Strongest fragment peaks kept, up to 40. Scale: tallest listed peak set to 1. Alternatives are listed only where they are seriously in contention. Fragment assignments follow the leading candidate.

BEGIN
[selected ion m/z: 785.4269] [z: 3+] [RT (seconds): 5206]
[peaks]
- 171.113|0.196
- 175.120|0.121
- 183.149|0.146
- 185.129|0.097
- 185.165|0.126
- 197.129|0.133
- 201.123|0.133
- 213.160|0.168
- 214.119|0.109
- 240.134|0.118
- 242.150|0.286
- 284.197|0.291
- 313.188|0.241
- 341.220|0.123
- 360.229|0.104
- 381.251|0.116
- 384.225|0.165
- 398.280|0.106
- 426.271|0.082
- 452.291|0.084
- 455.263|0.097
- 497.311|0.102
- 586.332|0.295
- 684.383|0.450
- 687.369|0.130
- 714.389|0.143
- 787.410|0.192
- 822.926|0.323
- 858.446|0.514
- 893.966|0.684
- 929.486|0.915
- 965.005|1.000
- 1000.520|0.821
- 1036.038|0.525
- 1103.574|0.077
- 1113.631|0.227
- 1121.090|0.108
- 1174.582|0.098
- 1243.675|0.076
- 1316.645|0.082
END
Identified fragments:
175.120,y(1)
684.383,y(6)
687.369,y(12)²⁺
787.410,y(14)²⁺
822.926,y(15)²⁺
858.446,y(16)²⁺
893.966,y(17)²⁺
929.486,y(18)²⁺
965.005,y(19)²⁺
1000.520,y(20)²⁺
1036.038,y(21)²⁺
1121.090,y(23)²⁺
171.113,b(2)
284.197,b(3)
426.271,b(5)
497.311,b(6)
398.280,a(5)
185.129,int(LA)
214.119,int(AAA)
242.150,int(GLA)
313.188,int(GLAA)
Assignment: LGLAAAAAAAAELYGRAEPPFAPR
Confidence: 99%
Precursor mass error: +2.0 ppm
Species: Mus musculus
Neutral mass: 2353.259 Da

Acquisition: Organism: Mus musculus. The sample: material: nuclear extract; extract: GFP-trap immunoprecipitate. Proteolytic enzyme: trypsin. How were the spectra acquired? On Q Exactive HF-X, using HCD.